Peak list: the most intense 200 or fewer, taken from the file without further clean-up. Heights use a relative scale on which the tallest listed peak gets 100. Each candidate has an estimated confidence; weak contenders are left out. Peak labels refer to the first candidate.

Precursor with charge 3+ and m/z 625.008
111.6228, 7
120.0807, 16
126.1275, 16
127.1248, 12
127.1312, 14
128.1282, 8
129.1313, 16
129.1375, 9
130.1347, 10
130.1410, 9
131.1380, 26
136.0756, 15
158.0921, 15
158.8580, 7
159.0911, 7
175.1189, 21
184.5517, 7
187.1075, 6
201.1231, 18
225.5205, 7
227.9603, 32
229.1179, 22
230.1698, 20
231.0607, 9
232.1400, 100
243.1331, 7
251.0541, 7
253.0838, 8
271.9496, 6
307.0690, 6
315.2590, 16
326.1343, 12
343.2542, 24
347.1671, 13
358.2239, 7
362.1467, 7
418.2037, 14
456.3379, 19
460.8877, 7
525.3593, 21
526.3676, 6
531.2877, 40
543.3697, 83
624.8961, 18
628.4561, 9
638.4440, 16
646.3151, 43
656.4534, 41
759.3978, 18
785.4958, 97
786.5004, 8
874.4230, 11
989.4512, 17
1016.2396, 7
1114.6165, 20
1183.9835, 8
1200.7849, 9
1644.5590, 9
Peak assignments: 175.1189: y1, 232.1400: y2, 347.1671: y3, 418.2037: y4, 531.2877: y5, 646.3151: y6, 759.3978: y7, 874.4230: y8, 989.4512: y9, 343.2542: b1, 456.3379: b2, 543.3697: b3, 656.4534: b4, 785.4958: b5, 1114.6165: b8, 158.0921: y1-NH3, 525.3593: b3-H2O, 638.4440: b4-H2O, 315.2590: a1, 628.4561: a4, 201.1231: internal IS, 229.1179: internal EV, 231.0607: internal DD, 243.1331: internal IE, 230.1698: tag ion, 126.1275: reporter ion, 127.1248: reporter ion, 127.1312: reporter ion, 128.1282: reporter ion, 129.1313: reporter ion, 129.1375: reporter ion, 130.1347: reporter ion, 130.1410: reporter ion, 131.1380: reporter ion, 526.3676: b3-H2O iso1, 786.5004: b5 iso1
Sequence: [+229.1629]-IISIEVDDLDIADGR
P(correct): 99%
Alternative assignments: none in contention
Modifications: a TMT 6/10/11-plex tag on the N-terminus
Chemical formula: C78[13C]4H138N19[15N]O29
Explained intensity: 80%
Cleavages seen: 14 of 14
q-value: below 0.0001
Protein match: Uninflatable, isoform C (uif, E1JHA6)
Residues: 365-379
Observed mass: 1872.002 Da
Stretches of unproven order: none

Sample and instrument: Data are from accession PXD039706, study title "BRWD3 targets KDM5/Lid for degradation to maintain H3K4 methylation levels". Species sampled: Drosophila melanogaster. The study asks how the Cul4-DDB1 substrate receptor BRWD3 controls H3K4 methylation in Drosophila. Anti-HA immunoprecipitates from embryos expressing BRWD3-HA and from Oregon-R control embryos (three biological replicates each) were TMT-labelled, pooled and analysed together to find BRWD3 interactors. Sample conditions: material: embryos; time: 18-24 h after egg laying; extract: anti-HA immunoprecipitation; mixed conditions: BRWD3-HA IP and Oregon-R control IP, 3 replicates each. The protease here was trypsin. Fragment spectra were generated by HCD and measured on Orbitrap Fusion.